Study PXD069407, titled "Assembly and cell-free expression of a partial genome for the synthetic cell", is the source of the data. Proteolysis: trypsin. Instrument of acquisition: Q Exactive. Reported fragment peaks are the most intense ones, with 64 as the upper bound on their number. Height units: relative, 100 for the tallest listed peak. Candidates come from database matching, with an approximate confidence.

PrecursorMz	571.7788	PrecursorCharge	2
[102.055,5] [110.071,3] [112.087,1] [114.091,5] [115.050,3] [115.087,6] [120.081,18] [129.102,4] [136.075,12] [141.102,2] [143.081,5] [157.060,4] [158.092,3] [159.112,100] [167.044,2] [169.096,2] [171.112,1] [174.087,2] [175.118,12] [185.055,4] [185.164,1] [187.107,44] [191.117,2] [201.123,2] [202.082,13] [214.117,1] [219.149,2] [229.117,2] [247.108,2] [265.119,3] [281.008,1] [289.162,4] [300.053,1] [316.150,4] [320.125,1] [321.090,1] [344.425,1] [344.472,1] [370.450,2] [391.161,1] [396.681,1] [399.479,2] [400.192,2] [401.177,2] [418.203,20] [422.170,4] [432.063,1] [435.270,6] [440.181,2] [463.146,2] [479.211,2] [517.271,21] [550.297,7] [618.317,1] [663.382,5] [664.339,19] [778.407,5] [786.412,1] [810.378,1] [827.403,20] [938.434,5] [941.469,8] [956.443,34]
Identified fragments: Imm-E 102.055, Imm-R-17 112.087, internal-GG 115.050, Imm-F 120.081, Imm-Y 136.075, y1-17 158.092, a2 159.112, b2-18 169.096, y1 175.118, b2 187.107, internal-VE-28 201.123, internal-VE 229.117, y3 289.162, b3 316.150, y4-18 400.192, y4-17 401.177, y4 418.203, internal-EYF-18 422.170, internal-EYF 440.181, b4 479.211, y5 517.271, y6 664.339, y7-17 810.378, y7 827.403, y8-18 938.434, y8 956.443
Potential peptides:
  SVEYFVEGGR 0.99
Modified residues: none; Molecular formula: C51H75N13O17; Calculated monoisotopic mass: 1141.5404 Da; Explained intensity: 76%; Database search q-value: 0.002; Specificity: one end was not made by the enzyme; Order not fixed by the main ion series: S1-V2